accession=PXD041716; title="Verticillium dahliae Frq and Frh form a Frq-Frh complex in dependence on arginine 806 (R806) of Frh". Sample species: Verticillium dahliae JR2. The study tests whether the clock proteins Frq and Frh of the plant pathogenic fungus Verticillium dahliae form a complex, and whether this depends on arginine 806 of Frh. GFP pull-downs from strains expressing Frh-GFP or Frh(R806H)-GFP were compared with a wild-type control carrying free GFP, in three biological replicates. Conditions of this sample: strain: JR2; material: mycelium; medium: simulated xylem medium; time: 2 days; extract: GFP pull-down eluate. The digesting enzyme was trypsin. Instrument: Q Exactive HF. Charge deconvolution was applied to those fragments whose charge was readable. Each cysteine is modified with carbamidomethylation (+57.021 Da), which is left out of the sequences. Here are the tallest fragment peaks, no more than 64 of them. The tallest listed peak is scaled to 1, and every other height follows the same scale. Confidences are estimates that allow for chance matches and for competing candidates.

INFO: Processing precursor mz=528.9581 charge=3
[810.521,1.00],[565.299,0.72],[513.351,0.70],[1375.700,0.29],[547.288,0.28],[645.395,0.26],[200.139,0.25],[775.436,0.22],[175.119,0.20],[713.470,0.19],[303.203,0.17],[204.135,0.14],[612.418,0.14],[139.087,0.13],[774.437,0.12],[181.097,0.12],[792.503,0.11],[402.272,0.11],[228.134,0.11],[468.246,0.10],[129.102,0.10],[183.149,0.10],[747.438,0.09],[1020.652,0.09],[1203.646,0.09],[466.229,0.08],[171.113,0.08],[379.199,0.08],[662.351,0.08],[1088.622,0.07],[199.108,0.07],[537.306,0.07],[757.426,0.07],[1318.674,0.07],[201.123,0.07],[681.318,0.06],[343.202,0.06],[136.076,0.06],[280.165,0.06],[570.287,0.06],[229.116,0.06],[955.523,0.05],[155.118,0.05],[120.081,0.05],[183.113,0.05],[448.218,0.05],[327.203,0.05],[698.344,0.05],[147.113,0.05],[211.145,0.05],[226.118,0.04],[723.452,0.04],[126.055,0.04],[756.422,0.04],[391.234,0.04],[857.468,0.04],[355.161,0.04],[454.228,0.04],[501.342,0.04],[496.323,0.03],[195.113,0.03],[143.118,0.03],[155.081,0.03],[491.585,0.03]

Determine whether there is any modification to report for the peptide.
Negative.

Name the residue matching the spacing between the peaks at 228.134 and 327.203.
Gap: 99.069 | Match: valine (V) | Residue mass: 99.068

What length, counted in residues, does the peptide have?
16 amino acid residues.

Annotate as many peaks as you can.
[(147.11, "y1"), (204.14, "y2"), (303.20, "y3"), (402.27, "y4"), (501.34, "y5"), (645.40, "y7"), (774.44, "y8"), (228.13, "b2"), (327.20, "b3"), (570.29, "b5"), (698.34, "b7"), (129.10, "y1-H2O"), (756.42, "y8-H2O"), (681.32, "b7-NH3"), (200.14, "a2")]

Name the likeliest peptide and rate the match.
NIVENAGLEGSVVVGK
Estimated confidence: secure
Runners-up: none in contention

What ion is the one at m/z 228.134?
The m/z 228.134 peak is b2, meaning the first 2 residues (NI), charge 1+.

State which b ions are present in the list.
b2, b3, b5 and b7.

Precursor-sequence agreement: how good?
m/z (calc) = 528.9579; error = +0.4 ppm.

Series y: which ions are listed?
y1, y2, y3, y4, y5, y7 and y8.